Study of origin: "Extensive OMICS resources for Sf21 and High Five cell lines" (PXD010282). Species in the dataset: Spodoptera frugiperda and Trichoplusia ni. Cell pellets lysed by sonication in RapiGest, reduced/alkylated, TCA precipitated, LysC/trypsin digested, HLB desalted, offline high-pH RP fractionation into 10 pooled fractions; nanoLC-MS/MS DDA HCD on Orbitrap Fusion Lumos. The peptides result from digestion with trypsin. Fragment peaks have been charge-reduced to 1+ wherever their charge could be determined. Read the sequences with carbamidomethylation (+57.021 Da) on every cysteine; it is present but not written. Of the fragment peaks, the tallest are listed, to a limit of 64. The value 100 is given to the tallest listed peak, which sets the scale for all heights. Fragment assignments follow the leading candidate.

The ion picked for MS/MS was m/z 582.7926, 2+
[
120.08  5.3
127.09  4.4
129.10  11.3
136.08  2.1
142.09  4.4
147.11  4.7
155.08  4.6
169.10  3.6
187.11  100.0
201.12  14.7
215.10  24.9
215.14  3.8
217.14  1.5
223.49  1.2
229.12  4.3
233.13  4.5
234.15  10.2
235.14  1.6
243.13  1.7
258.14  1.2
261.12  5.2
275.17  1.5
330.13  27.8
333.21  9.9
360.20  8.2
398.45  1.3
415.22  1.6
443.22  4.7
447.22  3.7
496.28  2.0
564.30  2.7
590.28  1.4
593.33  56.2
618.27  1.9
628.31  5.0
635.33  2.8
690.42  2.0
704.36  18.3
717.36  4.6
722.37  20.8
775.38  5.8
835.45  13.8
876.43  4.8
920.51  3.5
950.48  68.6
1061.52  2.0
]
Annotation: [(129.10, "y1-H2O"), (136.08, "Y immonium"), (147.11, "y1"), (187.11, "a2"), (201.12, "int DI-CO"), (215.10, "b2"), (215.14, "int IE-CO"), (229.12, "int DI"), (233.13, "int PY-CO"), (234.15, "y2"), (243.13, "int IE"), (261.12, "int PY"), (330.13, "b3"), (333.21, "y3"), (447.22, "int PYVS"), (496.28, "y4"), (593.33, "y5"), (704.36, "y6-H2O"), (722.37, "y6"), (835.45, "y7"), (950.48, "y8")]
Assignment: DVDIEPYVSK
Estimated probability: 0.99
Mods: none
Calculated mass: 1163.5710 Da
Explained intensity: 83%
Neutral mass: 1163.571 Da
Order not fixed by the main ion series: D1-V2